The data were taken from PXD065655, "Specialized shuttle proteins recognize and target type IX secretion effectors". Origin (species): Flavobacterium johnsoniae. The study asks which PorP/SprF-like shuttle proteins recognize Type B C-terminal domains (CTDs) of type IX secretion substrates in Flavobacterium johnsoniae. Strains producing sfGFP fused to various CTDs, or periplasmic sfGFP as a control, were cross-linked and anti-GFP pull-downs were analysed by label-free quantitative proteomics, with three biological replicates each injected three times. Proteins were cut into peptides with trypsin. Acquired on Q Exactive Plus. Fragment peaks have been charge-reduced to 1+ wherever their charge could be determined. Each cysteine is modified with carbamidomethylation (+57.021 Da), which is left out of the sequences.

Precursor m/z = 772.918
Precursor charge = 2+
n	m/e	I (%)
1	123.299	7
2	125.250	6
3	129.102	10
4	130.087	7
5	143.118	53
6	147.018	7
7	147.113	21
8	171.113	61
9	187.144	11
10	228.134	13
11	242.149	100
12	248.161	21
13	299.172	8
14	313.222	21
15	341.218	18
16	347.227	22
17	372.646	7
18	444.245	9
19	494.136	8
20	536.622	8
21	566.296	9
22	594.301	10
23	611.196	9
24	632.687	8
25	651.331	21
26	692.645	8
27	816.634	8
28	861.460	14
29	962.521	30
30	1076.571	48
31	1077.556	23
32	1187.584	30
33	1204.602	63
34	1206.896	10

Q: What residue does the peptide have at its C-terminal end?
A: Lysine (K)

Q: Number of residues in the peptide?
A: 15 amino acid residues.

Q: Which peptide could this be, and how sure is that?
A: AVAVQNTNTAEVVTK
Match confidence: 99%

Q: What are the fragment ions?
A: y1 at 147.113; y2 at 248.161; y3 at 347.227; y8 at 861.460; y9 at 962.521; y10 at 1076.571; y11 at 1204.602; b2 at 171.113; b3 at 242.149; b4 at 341.218; y1-H2O at 129.102; y1-NH3 at 130.087; y11-NH3 at 1187.584; y11-NH3++ at 594.301; b6-NH3 at 566.296; a2 at 143.118; a4 at 313.222; internal VQ at 228.134; internal AVQ at 299.172

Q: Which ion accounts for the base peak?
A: You are looking at b3 at m/z 242.149, which corresponds to the first 3 residues (AVA), charge 1+.

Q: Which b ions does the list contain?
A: b2, b3 and b4.

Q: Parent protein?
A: DUF4292 domain-containing protein (SAMN05444388_101880, A0A1M5HJ96), residues 21 to 35.